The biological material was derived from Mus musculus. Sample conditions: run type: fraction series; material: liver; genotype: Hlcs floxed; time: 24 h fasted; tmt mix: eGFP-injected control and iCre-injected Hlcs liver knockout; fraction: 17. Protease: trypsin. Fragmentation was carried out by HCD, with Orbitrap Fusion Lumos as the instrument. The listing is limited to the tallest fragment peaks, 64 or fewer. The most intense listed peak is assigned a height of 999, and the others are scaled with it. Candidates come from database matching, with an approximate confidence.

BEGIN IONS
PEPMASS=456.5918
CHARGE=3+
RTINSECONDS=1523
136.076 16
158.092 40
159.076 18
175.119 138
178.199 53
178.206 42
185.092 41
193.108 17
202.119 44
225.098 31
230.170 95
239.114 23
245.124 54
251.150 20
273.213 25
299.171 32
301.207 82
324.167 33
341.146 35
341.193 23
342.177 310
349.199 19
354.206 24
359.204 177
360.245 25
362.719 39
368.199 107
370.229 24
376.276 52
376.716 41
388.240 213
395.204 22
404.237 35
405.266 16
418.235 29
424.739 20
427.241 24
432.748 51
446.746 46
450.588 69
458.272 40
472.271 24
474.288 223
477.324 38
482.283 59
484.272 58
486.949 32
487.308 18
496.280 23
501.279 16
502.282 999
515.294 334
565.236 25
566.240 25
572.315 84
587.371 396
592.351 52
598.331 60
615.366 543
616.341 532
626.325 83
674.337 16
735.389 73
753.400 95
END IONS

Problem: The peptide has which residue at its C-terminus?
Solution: It is arginine (R).

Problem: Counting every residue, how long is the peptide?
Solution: It contains 11 residues.

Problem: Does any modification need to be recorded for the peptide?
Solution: Yes - a TMT 6/10/11-plex tag on the N-terminus.

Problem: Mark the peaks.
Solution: 502.28 -> b3, 615.37 -> b4, 616.34 -> y6, 587.37 -> a4, 515.29 -> y5, 342.18 -> y3-NH3, 474.29 -> a3, 388.24 -> b2, 359.20 -> y3, 175.12 -> y1, 368.20 -> b5-NH3++, 230.17 -> whole tag, 753.40 -> y7, 301.21 -> b1, 450.59 -> prec-H2O+++, 484.27 -> b3-H2O, 245.12 -> y2-NH3, 446.75 -> b7-H2O++, 376.72 -> b5++, 185.09 -> PS internal, 158.09 -> y1-NH3, 458.27 -> y4, 418.24 -> b6-H2O++, 360.25 -> a2, 273.21 -> a1, 370.23 -> b2-H2O, 427.24 -> b6++, 341.19 -> y3-H2O, 496.28 -> b8-H2O++, 239.11 -> HT internal, 395.20 -> HTGV internal, 251.15 -> LH internal, 424.74 -> y8-H2O++, 159.08 -> TG internal

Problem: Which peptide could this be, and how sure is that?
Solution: [TMT6plex]-ASNLHTGVPSR, high, 99%

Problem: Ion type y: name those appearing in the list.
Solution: y1, y3, y4, y5, y6 and y7.

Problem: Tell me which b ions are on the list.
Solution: b1, b2, b3, b4, b5 and b6.

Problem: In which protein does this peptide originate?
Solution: Immunoglobulin kappa chain variable 15-103 (Igkv15-103, A0A140T8P3), residues 71 to 81.